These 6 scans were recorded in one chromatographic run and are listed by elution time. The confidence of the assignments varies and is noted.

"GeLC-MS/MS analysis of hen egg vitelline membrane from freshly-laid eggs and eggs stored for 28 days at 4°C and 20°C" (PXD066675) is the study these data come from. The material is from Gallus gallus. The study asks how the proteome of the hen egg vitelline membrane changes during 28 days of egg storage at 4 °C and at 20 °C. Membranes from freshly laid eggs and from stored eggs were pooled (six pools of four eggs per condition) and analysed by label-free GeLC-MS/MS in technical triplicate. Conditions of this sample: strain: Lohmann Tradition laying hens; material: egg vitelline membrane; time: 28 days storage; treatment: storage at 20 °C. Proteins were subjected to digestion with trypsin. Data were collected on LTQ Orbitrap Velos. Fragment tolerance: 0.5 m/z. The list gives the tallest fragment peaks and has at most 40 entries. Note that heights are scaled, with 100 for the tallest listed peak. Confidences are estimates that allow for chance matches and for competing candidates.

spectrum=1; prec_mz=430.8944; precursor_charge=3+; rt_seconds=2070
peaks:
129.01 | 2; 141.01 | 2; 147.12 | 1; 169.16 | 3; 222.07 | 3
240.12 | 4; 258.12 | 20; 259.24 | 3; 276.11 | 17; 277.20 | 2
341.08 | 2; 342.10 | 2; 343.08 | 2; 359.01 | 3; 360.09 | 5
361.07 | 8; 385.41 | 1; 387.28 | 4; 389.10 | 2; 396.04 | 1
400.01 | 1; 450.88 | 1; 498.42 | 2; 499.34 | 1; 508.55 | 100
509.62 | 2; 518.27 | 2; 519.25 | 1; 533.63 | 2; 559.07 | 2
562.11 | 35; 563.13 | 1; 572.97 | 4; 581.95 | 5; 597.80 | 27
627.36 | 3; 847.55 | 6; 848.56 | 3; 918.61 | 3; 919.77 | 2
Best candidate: PAGYEILRDEK
Match confidence: 0.99
Explained intensity: 75%
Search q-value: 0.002
Measured neutral mass: 1289.661 Da
Residues the ladder does not order: G3-Y4, I6-D9
Identified fragments: 129.01 y1-H2O; 141.01 a2; 169.16 b2; 258.12 y2-H2O; 276.11 y2; 387.28 y6²⁺; 389.10 b4; 508.55 b9²⁺; 518.27 b5; 562.11 y9²⁺; 572.97 b10²⁺; 597.80 y10²⁺

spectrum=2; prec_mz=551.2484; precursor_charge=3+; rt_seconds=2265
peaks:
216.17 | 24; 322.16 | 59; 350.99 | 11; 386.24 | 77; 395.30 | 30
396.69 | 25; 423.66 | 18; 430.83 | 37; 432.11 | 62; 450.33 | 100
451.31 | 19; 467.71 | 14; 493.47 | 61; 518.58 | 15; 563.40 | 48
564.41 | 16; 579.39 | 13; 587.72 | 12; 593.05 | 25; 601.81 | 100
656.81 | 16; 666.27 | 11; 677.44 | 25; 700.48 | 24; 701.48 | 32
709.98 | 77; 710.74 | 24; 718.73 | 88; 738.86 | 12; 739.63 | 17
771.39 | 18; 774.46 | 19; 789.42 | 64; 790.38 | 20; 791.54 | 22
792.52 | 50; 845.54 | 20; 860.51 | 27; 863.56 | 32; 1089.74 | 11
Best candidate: SQGGGDDTAAN[Deamidated]NIQFR
Match confidence: 0.85
Other candidates: SQGGGDDTAANN[Deamidated]IQFR [0.10]
Explained intensity: 70%
Measured neutral mass: 1650.723 Da
Residues the ladder does not order: S1-Q2, G3-D7
Identified fragments (best match): 216.17 b2; 322.16 y2; 350.99 b8-H2O²⁺; 386.24 b9-H2O²⁺; 395.30 b9²⁺; 430.83 b10²⁺; 450.33 y3; 451.31 y3 isotope; 467.71 y8²⁺; 518.58 y9²⁺; 563.40 y4; 564.41 y4 isotope; 593.05 b13-H2O²⁺; 601.81 b13²⁺; 656.81 b14-H2O²⁺; 666.27 b14²⁺; 677.44 y5; 718.73 y14²⁺; 739.63 b15²⁺; 771.39 b9-H2O; 789.42 b9; 790.38 b9 isotope; 792.52 y6; 845.54 y7-H2O; 860.51 b10; 863.56 y7

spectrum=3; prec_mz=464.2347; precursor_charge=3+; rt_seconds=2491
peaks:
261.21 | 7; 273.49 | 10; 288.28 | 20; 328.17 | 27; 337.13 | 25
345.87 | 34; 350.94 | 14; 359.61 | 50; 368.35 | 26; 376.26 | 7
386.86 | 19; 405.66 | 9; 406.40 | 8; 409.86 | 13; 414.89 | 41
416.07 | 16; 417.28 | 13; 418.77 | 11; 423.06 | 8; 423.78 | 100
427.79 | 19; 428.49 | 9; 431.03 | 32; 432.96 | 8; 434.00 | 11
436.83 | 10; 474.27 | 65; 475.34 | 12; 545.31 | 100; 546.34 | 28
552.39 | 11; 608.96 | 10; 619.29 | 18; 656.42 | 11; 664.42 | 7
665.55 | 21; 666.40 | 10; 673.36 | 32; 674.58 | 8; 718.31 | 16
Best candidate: C[Carbamidomethyl]K[Carbamidomethyl]GTDVQAWIR
Match confidence: 0.30
Other candidates: C[Carbamidomethyl]KGTD[Carbamidomethyl]VQAWIR [0.25]; [Carbamidomethyl]-C[Carbamidomethyl]KGTDVQAWIR [0.20]; something else [0.25]
Measured neutral mass: 1389.682 Da
Identified fragments (best match): 288.28 y2; 328.17 b2-H2O; 337.13 y5²⁺; 359.61 b6²⁺; 386.86 y6²⁺; 414.89 b7-H2O²⁺; 423.78 b7²⁺; 474.27 y3; 475.34 y3 isotope; 545.31 y4; 546.34 y4 isotope; 552.39 b9²⁺; 608.96 b10²⁺; 619.29 b5; 673.36 y5; 718.31 b6

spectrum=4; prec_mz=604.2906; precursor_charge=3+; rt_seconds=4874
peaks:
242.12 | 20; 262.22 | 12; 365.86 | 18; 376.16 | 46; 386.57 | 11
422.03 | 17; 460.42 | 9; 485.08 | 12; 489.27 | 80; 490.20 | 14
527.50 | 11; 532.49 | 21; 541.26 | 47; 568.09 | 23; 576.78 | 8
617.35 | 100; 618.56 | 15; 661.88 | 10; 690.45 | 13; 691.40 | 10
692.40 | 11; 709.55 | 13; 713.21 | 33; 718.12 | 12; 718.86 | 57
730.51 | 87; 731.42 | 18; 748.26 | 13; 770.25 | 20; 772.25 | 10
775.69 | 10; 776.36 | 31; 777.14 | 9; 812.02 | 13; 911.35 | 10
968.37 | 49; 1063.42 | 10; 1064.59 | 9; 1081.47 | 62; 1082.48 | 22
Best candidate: [Carbamidomethyl]-NTDGSTDYGILQINSR
Match confidence: 0.50
Other candidates: NTDGSTD[Carbamidomethyl]YGILQINSR [0.15]; something else [0.35]
Measured neutral mass: 1809.850 Da
Identified fragments (best match): 262.22 y2; 365.86 y6²⁺; 376.16 y3; 485.08 b9²⁺; 489.27 y4; 490.20 y4 isotope; 532.49 y9²⁺; 541.26 b10²⁺; 617.35 y5; 661.88 b12²⁺; 709.55 b13-H2O²⁺; 730.51 y6; 731.42 y6 isotope; 748.26 b7; 770.25 y14²⁺; 775.69 b14²⁺; 911.35 b8; 968.37 b9; 1063.42 b10-H2O; 1064.59 b10-H2O isotope; 1081.47 b10; 1082.48 b10 isotope

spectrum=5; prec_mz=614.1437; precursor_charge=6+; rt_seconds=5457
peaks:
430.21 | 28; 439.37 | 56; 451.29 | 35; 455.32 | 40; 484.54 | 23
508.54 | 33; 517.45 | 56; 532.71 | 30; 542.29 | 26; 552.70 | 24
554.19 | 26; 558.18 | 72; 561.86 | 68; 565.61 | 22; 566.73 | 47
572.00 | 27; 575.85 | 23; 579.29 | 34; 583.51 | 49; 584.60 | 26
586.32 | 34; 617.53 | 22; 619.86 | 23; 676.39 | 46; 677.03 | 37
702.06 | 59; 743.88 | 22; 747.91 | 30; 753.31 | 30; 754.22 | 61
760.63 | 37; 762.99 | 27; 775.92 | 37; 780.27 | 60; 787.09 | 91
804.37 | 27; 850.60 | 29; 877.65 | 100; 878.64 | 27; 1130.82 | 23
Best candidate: HSSLNAAHNTVTFAAGLHEC[Propionamide]GSVVQVTPDTLIYR
Match confidence: 0.30
Other candidates: something else [0.70]
Measured neutral mass: 3678.819 Da
Identified fragments: 439.37 y7²⁺; 451.29 y3; 517.45 b10²⁺; 566.73 b11²⁺; 617.53 b12²⁺; 743.88 y20³⁺; 780.27 y6; 877.65 y7; 878.64 y7 isotope

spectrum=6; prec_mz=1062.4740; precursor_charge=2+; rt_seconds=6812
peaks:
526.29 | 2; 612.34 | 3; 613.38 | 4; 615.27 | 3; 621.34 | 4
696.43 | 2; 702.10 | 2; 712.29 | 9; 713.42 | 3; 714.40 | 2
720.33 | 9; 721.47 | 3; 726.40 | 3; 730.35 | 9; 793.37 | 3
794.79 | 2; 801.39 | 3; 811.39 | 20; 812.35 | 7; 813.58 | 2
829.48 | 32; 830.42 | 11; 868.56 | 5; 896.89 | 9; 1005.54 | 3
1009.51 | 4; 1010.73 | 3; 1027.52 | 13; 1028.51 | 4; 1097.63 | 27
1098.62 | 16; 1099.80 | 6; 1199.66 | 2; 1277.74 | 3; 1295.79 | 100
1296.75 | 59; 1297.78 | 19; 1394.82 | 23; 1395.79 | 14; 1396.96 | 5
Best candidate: DGC[Carbamidomethyl]GPGWVPTPGGC[Carbamidomethyl]LGFFSR
Match confidence: 0.90
Explained intensity: 81%
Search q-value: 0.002
Measured neutral mass: 2122.933 Da
Peptide ends: one end was not made by the enzyme
Residues the ladder does not order: D1-C3, G4-W7, P9-T10, P11-C14, G16-R20
Identified fragments: 526.29 b6-H2O; 613.38 y5; 712.29 b7-H2O; 713.42 b7-H2O isotope; 726.40 y6; 730.35 b7; 801.39 a8; 811.39 b8-H2O; 829.48 b8; 830.42 b8 isotope; 896.89 y17²⁺; 1009.51 b10-H2O; 1027.52 b10; 1028.51 b10 isotope; 1097.63 y10; 1098.62 y10 isotope; 1277.74 y12-H2O; 1295.79 y12; 1296.75 y12 isotope; 1394.82 y13; 1395.79 y13 isotope